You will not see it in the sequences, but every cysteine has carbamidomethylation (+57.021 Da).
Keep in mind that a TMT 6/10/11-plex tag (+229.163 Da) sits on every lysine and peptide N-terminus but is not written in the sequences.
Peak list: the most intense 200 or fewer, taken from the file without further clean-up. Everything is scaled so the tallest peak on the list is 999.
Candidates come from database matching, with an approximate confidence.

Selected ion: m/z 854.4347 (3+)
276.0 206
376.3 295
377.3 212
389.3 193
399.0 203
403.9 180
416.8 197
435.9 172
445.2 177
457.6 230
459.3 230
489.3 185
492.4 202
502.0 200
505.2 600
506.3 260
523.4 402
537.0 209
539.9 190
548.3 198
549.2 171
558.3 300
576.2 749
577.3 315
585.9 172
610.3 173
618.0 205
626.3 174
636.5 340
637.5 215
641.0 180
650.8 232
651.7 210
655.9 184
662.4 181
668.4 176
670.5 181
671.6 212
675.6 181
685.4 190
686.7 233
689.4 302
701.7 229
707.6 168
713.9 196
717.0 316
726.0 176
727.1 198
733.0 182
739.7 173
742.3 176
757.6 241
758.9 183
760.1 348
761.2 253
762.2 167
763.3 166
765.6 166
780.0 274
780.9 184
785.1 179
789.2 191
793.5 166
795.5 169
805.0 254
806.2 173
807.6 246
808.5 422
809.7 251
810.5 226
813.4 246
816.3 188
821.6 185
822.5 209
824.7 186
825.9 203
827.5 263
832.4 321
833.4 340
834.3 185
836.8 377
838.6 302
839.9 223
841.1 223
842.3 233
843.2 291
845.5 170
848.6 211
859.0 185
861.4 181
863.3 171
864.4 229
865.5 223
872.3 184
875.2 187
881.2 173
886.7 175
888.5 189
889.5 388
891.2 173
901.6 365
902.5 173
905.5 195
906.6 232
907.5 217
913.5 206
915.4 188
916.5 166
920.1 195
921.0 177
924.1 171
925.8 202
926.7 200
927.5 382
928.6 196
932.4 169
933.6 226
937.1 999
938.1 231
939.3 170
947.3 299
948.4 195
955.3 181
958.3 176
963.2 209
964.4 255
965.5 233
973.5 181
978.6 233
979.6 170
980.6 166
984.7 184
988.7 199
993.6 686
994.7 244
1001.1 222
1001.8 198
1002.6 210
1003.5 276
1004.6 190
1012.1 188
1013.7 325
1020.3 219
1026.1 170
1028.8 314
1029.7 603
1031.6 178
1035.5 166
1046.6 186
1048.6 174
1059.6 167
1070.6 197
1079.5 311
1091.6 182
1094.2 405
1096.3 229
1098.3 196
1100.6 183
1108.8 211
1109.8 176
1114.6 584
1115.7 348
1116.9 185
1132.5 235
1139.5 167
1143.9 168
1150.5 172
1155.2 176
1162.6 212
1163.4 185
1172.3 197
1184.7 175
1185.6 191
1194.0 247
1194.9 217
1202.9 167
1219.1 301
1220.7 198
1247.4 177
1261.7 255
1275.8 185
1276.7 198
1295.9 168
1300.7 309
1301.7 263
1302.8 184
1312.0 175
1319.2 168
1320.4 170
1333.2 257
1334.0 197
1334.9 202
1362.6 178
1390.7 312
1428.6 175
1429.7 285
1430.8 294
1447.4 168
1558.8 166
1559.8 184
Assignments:
276.0  y2 +TR
505.2  y4 +TQ
576.2  y5 +A
689.4  y6 +L
889.5  y8 +Q[Deamidated]A
1003.5  y9 +N
1132.5  y10 +E
1114.6  b8
1300.7  b9 +W
1429.7  b10 +E
1558.8  b11 +E
780.0  b11^2
836.8  b12^2 +N
901.6  b13^2 +Q[Deamidated]
937.1  b14^2 +A
993.6  b15^2 +L
1028.8  b16^2 +A
1079.5  b17^2 +T
506.3  y4+i
577.3  y5+i
1004.6  y9+i
1115.7  b8+i
1301.7  b9+i
1430.8  b10+i
1559.8  b11+i
First choice: VQEQLSSLWEENQ[Deamidated]ALATQTR
Posterior probability: 0.98
Alternative assignments: none in contention
Mods: deamidation on Q13; Elemental formula: C107[13C]4H178N29[15N]O39; Precursor mass error: -5.8 ppm; Explained intensity: 20%; Bond coverage: 11 of 19; Protein's organism: Homo sapiens; Residues whose order the peaks leave open: V1-L8, T19-R20

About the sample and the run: Source organism: Homo sapiens. The digest was prepared with trypsin. Acquired on Orbitrap Fusion with CID. MS2 resolution: low (0.5 m/z tolerance).